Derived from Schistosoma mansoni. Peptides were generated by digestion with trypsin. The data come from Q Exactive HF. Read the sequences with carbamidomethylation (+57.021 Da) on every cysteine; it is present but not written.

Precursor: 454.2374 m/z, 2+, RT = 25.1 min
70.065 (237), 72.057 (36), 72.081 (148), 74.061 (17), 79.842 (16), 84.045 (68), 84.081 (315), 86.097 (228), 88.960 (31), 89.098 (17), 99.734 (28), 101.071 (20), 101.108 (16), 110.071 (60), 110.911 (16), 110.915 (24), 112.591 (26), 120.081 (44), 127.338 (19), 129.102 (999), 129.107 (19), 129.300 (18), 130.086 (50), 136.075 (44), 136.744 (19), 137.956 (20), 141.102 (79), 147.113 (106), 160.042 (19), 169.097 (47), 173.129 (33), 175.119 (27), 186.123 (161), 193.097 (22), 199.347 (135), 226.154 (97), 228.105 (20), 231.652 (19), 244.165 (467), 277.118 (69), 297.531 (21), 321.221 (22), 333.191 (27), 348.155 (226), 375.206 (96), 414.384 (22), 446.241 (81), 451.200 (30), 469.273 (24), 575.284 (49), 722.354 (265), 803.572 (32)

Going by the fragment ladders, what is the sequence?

The precursor is at m/z 454.2374, its charge is 2+, and its neutral mass is 906.460 Da.

y ladder from the C-terminus, baseline water + proton = 19.018:
y1 147.113: +128.095 = K
y2 244.165: +97.052 = P
y3 375.206: +131.041 = M
y4 446.241: +71.035 = A
y5 575.284: +129.043 = E
y6 722.354: +147.070 = F
MH+ - last y ion: 185.11 = maybe G + K; order not shown

b series, read from the N-terminus, starting from a proton (1.007):
b2 186.123: +185.116 = maybe G + K; order not shown
b3 333.191: +147.068 = F

What the steps support is [185.116 Da]FEAMPK; they leave the rest open.

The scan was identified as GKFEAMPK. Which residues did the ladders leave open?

Gap 185.116 -> GK (185.116)
Calculated mass 906.463 Da; observed 906.460 Da.

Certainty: 99%
Explained peaks:
70.07 → imm(P)
84.05 → imm(E-H2O)
84.08 → imm(K-NH3)
101.11 → imm(K)
120.08 → imm(F)
129.10 → y1-H2O
130.09 → y1-NH3
147.11 → y1
169.10 → b2-NH3
186.12 → b2
226.15 → y2-H2O
244.17 → y2
333.19 → b3
348.16 → int(FEA)
375.21 → y3
446.24 → y4
575.28 → y5
722.35 → y6